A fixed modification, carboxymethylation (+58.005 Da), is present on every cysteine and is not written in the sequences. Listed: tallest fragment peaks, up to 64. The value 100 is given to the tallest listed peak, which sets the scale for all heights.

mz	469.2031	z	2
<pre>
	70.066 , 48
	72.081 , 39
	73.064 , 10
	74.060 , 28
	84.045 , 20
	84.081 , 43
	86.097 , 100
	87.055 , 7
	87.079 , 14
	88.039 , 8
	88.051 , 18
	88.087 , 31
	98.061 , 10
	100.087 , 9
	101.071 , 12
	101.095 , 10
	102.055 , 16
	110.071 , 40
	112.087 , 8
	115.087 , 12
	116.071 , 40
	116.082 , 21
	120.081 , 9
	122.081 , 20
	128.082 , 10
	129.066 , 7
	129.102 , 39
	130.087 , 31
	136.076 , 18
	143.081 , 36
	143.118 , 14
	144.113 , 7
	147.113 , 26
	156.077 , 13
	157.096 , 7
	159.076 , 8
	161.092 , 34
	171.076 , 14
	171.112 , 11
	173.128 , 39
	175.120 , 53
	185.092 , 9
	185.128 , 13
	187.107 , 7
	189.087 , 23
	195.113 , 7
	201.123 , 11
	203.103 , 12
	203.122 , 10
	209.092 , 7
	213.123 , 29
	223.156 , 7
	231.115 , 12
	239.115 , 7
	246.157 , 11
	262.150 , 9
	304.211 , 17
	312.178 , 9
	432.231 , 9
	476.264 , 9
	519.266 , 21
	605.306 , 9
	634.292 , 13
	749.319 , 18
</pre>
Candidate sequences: {"STDDSWAR": "near certain, 99%"}
Mods: none | Monoisotopic mass: 936.3937 Da | Error: -2.2 ppm | Share of listed intensity explained: 20% | Bond coverage: 6 of 7 | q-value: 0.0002 | From protein: Rab11 family-interacting protein 5 (RAB11FIP5, A0A2R8PJW7) | Protein positions: 382-389 | Species: Callithrix jacchus | Precursor neutral mass: 936.392 Da | Order taken from the database: S1-T2
Peak identities:
| m/z | ion |
|---|---|
| 74.060 | immonium T |
| 88.039 | immonium D |
| 112.087 | immonium R-NH3 |
| 161.092 | a2 |
| 171.076 | b2-H2O |
| 175.120 | y1 |
| 189.087 | b2 |
| 246.157 | y2 |
| 432.231 | y3 |
| 519.266 | y4 |
| 634.292 | y5 |
| 749.319 | y6 |

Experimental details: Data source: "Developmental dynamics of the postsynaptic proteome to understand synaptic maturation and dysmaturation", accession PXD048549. Species listed for the study: Callithrix jacchus and Mus musculus. Conditions of this sample: health: normal; time: adult; extract: postsynaptic density fraction. The protease used was trypsin. The instrument in this experiment was Q Exactive HF-X; ions were fragmented by HCD.